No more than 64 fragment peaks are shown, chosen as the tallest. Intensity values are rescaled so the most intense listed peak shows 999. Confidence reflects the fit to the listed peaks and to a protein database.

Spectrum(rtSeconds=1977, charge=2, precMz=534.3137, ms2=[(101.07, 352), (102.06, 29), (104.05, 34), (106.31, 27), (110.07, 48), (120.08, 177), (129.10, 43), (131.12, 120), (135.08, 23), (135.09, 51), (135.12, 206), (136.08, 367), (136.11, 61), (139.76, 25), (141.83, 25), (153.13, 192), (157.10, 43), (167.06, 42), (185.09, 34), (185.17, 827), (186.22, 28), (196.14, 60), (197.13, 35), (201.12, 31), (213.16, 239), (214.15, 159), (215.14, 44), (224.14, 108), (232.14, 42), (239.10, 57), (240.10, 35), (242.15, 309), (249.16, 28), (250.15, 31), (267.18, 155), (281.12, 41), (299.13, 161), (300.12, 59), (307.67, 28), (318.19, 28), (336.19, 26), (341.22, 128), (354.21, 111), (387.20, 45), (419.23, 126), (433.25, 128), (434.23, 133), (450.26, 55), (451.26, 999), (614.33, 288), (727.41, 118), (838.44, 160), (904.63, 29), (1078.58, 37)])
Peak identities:
m/z 101.07: Q immonium
m/z 135.12: y1-H2O
m/z 136.08: Y immonium
m/z 136.11: y1-NH3
m/z 153.13: y1
m/z 157.10: int. PS-CO
m/z 185.09: int. PS
m/z 185.17: a2
m/z 213.16: b2
m/z 214.15: int. LQ-CO
m/z 242.15: int. LQ
m/z 250.15: y2-NH3
m/z 267.18: y2
m/z 281.12: int. PSN-H2O
m/z 299.13: int. PSN
m/z 307.67: y5^2+
m/z 341.22: b3
m/z 354.21: y3
m/z 419.23: y7-H2O^2+
m/z 433.25: y4-H2O
m/z 434.23: y4-NH3
m/z 451.26: y4
m/z 614.33: y5
m/z 727.41: y6
m/z 838.44: y7-NH3
Top hit: VLQLYPSNK[Label:13C(6)]
Reliability: confident
Modifications: a heavy SILAC label on K9; Calculated mass: 1066.6118 Da; Intensity explained: 79%; Backbone bonds with an ion: 7 of 8; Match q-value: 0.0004; Species: Mus musculus; Order not shown by the fragments: V1-L2

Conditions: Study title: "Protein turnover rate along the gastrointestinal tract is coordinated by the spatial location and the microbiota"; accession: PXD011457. The sample analysed here came from Mus musculus. Sample conditions: treatment: germ-free. enzyme=trypsin. Fragment ions were generated by HCD.